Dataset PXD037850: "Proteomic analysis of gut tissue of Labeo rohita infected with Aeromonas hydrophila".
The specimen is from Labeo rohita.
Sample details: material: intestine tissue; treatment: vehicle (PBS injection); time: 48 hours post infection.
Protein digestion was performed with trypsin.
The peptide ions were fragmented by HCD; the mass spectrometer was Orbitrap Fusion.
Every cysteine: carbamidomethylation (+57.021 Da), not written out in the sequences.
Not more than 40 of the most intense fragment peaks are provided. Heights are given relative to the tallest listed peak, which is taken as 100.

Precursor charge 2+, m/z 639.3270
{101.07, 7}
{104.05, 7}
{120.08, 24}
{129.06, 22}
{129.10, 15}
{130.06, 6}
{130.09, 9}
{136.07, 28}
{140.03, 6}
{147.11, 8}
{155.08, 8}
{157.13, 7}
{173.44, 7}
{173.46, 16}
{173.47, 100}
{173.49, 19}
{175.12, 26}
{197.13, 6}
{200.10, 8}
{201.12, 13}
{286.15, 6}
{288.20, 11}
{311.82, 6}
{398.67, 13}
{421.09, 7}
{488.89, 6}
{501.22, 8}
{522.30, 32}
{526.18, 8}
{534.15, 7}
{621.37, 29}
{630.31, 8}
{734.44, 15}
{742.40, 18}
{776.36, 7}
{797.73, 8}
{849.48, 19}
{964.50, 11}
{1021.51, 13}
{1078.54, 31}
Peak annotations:
175.12,y(1) +R
288.20,y(2) +I
522.30,y(4) +SF
621.37,y(5) +V
734.44,y(6) +L
849.48,y(7) +D
964.50,y(8) +D
1021.51,y(9) +G
1078.54,y(10) +G
129.06,b(2) +AG
200.10,b(3) +A
526.18,b(7)-H2O
101.07,a(2)
630.31,p-H2O++
120.08,imm. F
Candidate peptides: {"AGAGGDDLVSFIR": "high, 99%"}
Modifications: none
Molecular formula: C55H88N16O19
Share of listed intensity explained: 44%
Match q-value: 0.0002
Protein: Methylthioribose-1-phosphate isomerase (MRI1, A0A498N520)
Location: 65-77
Precursor neutral mass: 1276.639 Da